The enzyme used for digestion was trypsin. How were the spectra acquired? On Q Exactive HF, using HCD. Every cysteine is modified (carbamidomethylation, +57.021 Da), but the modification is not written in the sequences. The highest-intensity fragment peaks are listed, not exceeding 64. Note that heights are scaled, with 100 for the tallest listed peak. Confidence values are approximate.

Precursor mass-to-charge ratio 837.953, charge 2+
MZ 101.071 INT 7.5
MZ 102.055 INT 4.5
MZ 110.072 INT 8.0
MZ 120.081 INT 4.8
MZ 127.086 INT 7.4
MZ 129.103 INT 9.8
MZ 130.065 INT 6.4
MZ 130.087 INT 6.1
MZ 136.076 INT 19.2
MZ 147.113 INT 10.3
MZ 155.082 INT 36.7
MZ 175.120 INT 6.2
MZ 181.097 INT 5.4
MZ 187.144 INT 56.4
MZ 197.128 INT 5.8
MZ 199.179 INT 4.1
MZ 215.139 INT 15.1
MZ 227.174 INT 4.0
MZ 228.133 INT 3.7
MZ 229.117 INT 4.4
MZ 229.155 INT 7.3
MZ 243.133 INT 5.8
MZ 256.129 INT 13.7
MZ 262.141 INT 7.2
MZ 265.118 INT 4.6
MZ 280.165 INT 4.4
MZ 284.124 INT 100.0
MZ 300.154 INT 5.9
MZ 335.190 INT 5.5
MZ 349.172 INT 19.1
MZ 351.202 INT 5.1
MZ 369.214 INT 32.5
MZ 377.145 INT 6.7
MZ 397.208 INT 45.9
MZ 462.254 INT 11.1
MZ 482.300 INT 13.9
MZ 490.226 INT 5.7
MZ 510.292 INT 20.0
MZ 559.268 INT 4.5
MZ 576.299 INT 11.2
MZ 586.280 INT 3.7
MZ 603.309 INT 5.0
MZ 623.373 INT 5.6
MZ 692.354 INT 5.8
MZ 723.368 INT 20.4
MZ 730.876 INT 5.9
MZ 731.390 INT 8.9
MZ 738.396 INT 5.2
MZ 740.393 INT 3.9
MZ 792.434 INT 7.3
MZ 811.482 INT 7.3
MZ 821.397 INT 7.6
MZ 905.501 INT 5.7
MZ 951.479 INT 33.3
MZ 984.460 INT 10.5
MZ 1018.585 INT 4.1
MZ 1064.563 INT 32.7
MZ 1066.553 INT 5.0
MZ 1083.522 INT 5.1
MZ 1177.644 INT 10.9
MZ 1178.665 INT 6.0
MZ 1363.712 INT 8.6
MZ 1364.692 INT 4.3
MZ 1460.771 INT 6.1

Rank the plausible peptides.
#1 TLPGEILLDFNLSDK (near certain)

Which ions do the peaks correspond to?
147.113 → y1
262.141 → y2
349.172 → y3
462.254 → y4
576.299 → y5
723.368 → y6
951.479 → y8
1064.563 → y9
1177.644 → y10
1363.712 → y12
1460.771 → y13
215.139 → b2
369.214 → b4
129.103 → y1-H2O
130.087 → y1-NH3
559.268 → y5-NH3
197.128 → b2-H2O
351.202 → b4-H2O
187.144 → a2
284.124 → internal PGE
300.154 → internal GEI
377.145 → internal DFN
397.208 → internal LPGE
490.226 → internal LDFN
510.292 → internal PGEIL
623.373 → internal PGEILL
102.055 → E immonium
120.081 → F immonium

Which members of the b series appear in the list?
b2 and b4.